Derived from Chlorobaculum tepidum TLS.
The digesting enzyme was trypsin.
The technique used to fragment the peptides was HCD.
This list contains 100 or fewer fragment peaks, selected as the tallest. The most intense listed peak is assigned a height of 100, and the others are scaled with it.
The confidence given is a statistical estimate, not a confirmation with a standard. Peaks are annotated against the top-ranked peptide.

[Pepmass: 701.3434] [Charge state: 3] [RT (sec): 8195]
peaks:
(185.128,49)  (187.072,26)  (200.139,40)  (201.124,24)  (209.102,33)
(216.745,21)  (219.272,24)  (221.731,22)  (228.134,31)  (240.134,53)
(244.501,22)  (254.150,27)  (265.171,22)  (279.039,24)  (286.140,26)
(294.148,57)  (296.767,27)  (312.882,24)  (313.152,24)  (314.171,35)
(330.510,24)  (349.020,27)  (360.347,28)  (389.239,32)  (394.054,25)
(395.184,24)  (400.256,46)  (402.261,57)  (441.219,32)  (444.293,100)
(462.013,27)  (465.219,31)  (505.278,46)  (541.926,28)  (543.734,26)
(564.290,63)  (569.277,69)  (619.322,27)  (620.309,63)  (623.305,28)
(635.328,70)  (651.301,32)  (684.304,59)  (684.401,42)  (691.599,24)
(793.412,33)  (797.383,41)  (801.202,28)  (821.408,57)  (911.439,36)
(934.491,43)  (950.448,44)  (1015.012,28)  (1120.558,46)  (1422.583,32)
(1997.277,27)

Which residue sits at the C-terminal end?
Lysine (K)

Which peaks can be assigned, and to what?
286.140  LN[Deamidated]G internal
294.148  y2
395.184  HAW internal
441.219  y3
505.278  y5-CH4SO
564.290  b6
569.277  y5
620.309  y6-CH4SO
635.328  b7
684.304  y6
793.412  a8
797.383  y7
821.408  b8
911.439  y8
934.491  b9
1120.558  b11

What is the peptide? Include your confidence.
AVNAAHAWLADANLN[Deamidated]GAFM[Oxidation]K, confident

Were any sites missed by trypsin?
No.

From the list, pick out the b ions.
b6, b7, b8, b9 and b11.